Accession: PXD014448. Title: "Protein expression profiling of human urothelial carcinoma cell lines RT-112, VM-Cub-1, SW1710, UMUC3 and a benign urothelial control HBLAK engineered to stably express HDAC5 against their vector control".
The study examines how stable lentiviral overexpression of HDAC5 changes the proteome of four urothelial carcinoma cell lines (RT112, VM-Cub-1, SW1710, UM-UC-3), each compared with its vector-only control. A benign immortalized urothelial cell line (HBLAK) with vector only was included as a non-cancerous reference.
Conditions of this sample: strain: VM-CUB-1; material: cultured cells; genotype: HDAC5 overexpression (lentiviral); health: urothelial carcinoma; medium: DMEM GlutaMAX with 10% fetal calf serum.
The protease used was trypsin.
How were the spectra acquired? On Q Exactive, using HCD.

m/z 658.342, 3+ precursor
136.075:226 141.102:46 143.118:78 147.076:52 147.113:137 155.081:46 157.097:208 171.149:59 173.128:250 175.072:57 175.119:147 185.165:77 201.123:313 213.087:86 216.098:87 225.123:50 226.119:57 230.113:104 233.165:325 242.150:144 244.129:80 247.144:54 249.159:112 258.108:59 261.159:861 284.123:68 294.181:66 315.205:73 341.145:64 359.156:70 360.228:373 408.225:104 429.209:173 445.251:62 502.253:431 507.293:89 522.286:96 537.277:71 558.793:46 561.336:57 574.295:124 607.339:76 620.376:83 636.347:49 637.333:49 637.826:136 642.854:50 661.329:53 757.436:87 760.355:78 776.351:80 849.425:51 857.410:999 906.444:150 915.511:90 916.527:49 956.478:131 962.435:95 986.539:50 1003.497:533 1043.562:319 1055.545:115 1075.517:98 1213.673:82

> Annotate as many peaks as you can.
* 147.113 = y1
* 157.097 = b2
* 226.119 = b3-H2O
* 244.129 = b3
* 294.181 = y2
* 408.225 = y3
* 507.293 = y4
* 522.286 = y10(2+)
* 607.339 = y12(2+)
* 620.376 = y5
* 642.854 = y13(2+)
* 757.436 = y6
* 915.511 = y8
* 986.539 = y9
* 1043.562 = y10
* 1213.673 = y12

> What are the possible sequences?
GVSSQETAGIGASAHLVNFK
Estimated probability: 0.99

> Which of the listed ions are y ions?
y1, y2, y3, y4, y5, y6, y8, y9, y10, y12 and y13.

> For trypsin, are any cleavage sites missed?
No missed sites.

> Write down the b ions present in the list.
b2 and b3.